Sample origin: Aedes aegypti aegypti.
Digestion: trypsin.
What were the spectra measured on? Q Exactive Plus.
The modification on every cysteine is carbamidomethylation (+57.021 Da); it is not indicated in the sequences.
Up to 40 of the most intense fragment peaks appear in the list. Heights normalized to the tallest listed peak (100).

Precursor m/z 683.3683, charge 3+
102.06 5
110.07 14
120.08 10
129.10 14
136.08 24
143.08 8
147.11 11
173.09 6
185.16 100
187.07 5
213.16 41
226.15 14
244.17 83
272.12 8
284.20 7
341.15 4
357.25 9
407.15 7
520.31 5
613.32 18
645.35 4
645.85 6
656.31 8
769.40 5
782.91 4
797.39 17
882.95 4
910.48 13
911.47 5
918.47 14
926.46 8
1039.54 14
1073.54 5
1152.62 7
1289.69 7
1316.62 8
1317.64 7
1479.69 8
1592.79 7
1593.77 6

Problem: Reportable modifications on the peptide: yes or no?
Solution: No.

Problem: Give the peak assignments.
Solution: 147.11 y1 +K; 244.17 y2 +P; 357.25 y3 +L; 520.31 y4 +Y; 926.46 y7 +YNE; 1039.54 y8 +I; 1152.62 y9 +I; 1289.69 y10 +H; 645.35 y10++; 782.91 y12++ +FQ; 882.95 y14++ +AE; 918.47 y15++ +A; 213.16 b2 +IV; 284.20 b3 +A; 129.10 y1-H2O; 226.15 y2-H2O; 185.16 a2; 143.08 int(AA); 272.12 int(AAE); 407.15 int(YNE); 102.06 imm E; 110.07 imm H; 120.08 imm F; 136.08 imm Y; 645.85 y10++ M+1

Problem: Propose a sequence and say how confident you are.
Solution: IVAAEFQHIIYNEYLPK [high, 99%]

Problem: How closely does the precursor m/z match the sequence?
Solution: Since the calculated m/z is 683.3666, the error works out to +2.5 ppm.

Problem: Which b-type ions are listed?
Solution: b2 and b3.